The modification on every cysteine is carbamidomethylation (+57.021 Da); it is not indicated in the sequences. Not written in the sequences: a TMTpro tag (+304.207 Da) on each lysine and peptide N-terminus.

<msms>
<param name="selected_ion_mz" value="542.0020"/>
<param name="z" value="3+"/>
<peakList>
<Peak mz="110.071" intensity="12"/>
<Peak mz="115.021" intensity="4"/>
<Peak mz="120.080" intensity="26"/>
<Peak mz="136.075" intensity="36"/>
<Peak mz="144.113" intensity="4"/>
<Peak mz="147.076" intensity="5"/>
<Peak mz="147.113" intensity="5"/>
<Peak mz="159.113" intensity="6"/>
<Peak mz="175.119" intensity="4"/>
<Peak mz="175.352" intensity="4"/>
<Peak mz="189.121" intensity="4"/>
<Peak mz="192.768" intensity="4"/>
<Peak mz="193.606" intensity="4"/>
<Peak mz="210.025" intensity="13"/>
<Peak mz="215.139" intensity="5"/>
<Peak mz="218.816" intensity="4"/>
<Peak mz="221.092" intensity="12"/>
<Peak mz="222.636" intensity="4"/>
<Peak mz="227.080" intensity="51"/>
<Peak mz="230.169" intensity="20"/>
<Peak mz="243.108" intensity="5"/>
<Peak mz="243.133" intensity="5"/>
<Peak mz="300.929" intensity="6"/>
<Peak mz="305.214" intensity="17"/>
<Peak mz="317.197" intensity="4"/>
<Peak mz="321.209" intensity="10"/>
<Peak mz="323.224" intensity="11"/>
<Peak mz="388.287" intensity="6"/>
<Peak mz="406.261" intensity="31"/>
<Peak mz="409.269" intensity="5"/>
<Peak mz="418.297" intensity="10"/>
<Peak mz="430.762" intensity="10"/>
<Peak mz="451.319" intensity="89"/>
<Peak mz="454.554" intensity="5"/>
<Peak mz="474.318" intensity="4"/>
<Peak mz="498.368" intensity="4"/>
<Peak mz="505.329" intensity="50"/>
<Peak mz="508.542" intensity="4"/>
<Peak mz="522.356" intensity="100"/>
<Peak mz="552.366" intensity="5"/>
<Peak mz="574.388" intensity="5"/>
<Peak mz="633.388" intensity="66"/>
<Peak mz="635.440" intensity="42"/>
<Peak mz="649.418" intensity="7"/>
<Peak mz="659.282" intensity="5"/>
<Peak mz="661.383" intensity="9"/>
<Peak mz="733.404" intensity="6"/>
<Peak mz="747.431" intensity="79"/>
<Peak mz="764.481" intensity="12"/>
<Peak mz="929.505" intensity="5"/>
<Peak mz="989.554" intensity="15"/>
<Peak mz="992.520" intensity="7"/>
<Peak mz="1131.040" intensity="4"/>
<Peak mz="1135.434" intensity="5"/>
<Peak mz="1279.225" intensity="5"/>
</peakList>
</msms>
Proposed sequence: TVQNLEIAK [99%]
Formula: C60[13C]14H128N14[15N]4O21 | Monoisotopic mass: 1622.9853 Da | Intensity explained: 59% | Bond coverage: 8 of 8
Interpreted peaks:
| m/z | ion |
|---|---|
| 215.139 | LE-CO internal |
| 243.108 | QN internal |
| 243.133 | LE internal |
| 305.214 | intact tag |
| 406.261 | b1 |
| 451.319 | y1 |
| 505.329 | b2 |
| 522.356 | y2 |
| 633.388 | b3 |
| 635.440 | y3 |
| 747.431 | b4 |
| 764.481 | y4 |
| 989.554 | b6 |

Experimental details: The digest was prepared with trypsin. Which instrument? Orbitrap Exploris 480. Multiply charged fragments may be listed at their singly charged m/z, since the data were charge-deconvoluted.